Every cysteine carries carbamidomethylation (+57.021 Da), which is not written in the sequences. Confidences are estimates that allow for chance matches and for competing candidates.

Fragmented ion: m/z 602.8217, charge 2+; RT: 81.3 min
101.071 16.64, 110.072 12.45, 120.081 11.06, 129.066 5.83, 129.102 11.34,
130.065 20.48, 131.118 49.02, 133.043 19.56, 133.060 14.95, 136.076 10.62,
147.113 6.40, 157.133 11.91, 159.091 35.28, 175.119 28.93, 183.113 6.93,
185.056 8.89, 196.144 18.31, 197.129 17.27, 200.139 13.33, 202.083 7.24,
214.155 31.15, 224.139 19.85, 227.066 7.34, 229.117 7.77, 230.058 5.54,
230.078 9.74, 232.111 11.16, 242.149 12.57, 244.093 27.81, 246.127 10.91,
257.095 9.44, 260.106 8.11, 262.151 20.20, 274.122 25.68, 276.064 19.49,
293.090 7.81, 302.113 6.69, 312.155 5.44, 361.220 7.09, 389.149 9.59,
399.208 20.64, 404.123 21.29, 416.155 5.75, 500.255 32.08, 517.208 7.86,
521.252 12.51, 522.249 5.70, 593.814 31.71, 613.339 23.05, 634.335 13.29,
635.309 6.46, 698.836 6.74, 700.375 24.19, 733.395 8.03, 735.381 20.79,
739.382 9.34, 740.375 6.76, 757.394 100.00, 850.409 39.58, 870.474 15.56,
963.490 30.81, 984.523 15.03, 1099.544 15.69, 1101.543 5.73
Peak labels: 101.071 (a1) | 133.043 (Imm-C(cam)) | 175.119 (y1) | 214.155 (a2) | 224.139 (b2-H2O) | 242.149 (b2) | 361.220 (y3) | 521.252 (y4) | 593.814 (precursor-H2O^2) | 634.335 (y5) | 735.381 (y6) | 850.409 (y7) | 963.490 (y8)
Interpretation: QLIDTLCSVR - very high
Share of listed intensity explained: 27%
Source protein: Fanconi anemia group I protein homolog (Fanci, Q8K368)
Location: 159-168
Organism: Mus musculus
Observed mass: 1203.629 Da
Order taken from the database: Q1-L2, S8-V9

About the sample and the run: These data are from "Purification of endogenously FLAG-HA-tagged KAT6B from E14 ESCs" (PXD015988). The sample under study is from Mus musculus. Sample conditions: strain: E14 embryonic stem cells; material: nuclear extract; genotype: endogenous N-terminal FLAG-HA-tagged Kat6b; treatment: FLAG affinity purification, bait KAT6B; extract: anti-FLAG pull-down eluate, in-gel trypsin digest. Protease: trypsin. Which instrument and fragmentation? Orbitrap Fusion Lumos and HCD.